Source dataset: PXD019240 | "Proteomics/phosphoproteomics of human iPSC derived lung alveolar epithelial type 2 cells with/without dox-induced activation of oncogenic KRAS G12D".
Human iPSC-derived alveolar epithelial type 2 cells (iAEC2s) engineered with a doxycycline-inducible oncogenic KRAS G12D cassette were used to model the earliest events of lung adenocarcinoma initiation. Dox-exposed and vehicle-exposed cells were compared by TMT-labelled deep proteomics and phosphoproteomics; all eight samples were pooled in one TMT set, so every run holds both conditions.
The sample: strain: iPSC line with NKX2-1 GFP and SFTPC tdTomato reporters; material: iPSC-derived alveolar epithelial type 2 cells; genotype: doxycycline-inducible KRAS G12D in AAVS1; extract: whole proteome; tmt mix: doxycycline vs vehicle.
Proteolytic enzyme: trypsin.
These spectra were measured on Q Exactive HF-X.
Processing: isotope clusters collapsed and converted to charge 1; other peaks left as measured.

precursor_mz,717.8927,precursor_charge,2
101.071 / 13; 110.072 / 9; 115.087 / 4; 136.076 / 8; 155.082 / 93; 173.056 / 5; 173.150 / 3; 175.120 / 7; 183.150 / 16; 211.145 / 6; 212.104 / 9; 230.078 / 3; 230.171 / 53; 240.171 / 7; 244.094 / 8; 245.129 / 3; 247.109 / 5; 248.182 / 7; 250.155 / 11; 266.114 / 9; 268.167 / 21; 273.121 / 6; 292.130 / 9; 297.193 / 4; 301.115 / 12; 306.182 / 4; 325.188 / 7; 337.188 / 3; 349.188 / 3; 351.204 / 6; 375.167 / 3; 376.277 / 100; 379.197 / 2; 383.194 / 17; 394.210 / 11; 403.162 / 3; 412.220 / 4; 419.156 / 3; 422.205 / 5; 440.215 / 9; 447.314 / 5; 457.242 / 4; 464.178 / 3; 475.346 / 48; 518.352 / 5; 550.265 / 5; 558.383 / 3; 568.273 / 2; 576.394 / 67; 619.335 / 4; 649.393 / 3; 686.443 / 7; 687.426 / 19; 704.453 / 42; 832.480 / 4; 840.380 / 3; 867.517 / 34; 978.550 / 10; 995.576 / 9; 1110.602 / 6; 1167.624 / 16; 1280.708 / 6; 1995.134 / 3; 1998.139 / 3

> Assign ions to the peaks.
101.071,imm. Q
136.076,imm. Y
155.082,b2
173.056,int GD
183.150,int PL-CO
211.145,int PL
230.171,tag ion
240.171,a3
244.094,int DQ
250.155,b3-H2O
268.167,b3
292.130,int QY
297.193,a4
301.115,int GDQ
325.188,b4
376.277,y1
383.194,int PLGD
412.220,a5
422.205,b5-H2O
440.215,b5
464.178,int GDQY
475.346,y2
550.265,b6-H2O
558.383,y3-H2O
568.273,b6
576.394,y3
686.443,y4-H2O
687.426,y4-NH3
704.453,y4
867.517,y5
978.550,y6-NH3
995.576,y6
1110.602,y7
1167.624,y8
1280.708,y9

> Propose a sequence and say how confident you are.
GPLGDQYQTVK[+229.1629] (near certain)

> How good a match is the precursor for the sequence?
The error is -0.6 ppm, given a calculated m/z of 717.8931.

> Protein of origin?
Laminin subunit beta-2 (LAMB2, P55268), residues 1704 to 1714.

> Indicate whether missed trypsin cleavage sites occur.
Zero.

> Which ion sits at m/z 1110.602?
m/z 1110.602 is y7: the last 7 residues (DQYQTVK), charge 1+.